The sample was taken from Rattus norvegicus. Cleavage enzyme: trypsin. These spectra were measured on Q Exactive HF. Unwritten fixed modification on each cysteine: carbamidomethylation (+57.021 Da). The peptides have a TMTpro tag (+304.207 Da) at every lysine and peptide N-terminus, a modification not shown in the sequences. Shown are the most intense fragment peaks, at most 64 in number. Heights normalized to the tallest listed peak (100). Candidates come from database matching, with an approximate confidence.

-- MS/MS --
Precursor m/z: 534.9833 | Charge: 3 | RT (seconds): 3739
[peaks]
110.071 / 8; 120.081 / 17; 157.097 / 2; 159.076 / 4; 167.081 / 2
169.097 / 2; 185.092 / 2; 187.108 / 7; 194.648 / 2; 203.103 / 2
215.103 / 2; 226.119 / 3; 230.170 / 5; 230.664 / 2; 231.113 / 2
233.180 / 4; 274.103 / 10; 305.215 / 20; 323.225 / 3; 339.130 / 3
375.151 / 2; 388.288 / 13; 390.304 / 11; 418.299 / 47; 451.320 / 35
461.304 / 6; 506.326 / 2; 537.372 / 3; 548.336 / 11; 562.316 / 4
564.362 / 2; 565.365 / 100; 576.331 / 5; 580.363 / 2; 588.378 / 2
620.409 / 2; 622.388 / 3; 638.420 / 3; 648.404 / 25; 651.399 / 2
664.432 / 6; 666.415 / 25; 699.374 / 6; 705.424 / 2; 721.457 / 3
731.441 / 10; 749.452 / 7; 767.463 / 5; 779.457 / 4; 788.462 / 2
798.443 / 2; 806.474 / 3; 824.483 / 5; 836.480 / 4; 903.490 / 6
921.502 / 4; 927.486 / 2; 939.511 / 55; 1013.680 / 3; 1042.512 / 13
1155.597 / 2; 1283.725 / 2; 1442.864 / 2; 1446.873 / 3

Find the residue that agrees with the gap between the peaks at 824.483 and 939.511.
With a residue mass of 115.027, aspartate (D) matches the gap of 115.028.

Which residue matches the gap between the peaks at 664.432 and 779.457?
That is a gap of 115.025, so it matches aspartate (D) (residue mass 115.027).

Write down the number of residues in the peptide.
Residues: 9.

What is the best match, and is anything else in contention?
#1 IFTTGDVNK 99%

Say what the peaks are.
120.08: Imm-F | 159.08: internal TG | 185.09: internal TT-H2O | 187.11: internal DV-CO | 203.10: internal TT | 215.10: internal DV | 274.10: internal TGD | 305.22: whole tag | 375.15: internal TTGD | 390.30: a1 | 418.30: b1 | 451.32: y1 | 537.37: a2 | 548.34: y2-NH3 | 565.37: b2 | 638.42: a3 | 648.40: b3-H2O | 664.43: y3 | 666.42: b3 | 749.45: b4-H2O | 767.46: b4 | 779.46: y4 | 806.47: b5-H2O | 824.48: b5 | 836.48: y5 | 921.50: b6-H2O | 939.51: b6

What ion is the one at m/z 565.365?
The peak at m/z 565.365 is assigned to b2, which represents the first 2 residues (IF), charge 1+.